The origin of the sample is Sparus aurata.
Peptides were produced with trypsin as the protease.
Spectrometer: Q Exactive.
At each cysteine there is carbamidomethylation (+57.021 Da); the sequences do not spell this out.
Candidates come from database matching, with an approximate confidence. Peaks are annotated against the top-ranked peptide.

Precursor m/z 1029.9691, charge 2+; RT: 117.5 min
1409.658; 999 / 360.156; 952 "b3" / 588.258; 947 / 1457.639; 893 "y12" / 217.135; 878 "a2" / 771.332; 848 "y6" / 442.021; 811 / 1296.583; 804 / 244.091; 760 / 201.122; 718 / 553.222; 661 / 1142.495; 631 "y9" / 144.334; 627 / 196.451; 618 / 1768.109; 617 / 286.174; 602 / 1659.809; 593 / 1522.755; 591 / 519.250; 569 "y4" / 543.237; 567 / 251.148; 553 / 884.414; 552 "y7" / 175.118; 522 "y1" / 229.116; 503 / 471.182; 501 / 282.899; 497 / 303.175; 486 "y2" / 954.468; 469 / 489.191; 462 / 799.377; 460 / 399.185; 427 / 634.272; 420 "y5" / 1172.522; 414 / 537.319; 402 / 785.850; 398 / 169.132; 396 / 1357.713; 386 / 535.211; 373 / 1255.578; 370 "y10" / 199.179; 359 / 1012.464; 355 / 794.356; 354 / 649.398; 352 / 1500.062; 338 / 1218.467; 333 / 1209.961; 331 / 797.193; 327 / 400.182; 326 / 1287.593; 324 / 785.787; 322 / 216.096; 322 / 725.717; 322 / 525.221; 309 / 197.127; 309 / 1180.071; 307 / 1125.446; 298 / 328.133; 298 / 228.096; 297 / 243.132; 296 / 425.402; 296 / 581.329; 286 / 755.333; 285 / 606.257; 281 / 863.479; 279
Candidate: MIDLESDLEELHDSEQR
Estimated confidence: 99%
Chemical formula: C84H135N23O35S | Monoisotopic mass: 2057.9212 Da | Explained intensity: 23% | Bonds covered: 10 of 16 | Protein: Myosin tail domain-containing protein (LOC115593208, A0A671VLB5) | Measured neutral mass: 2057.924 Da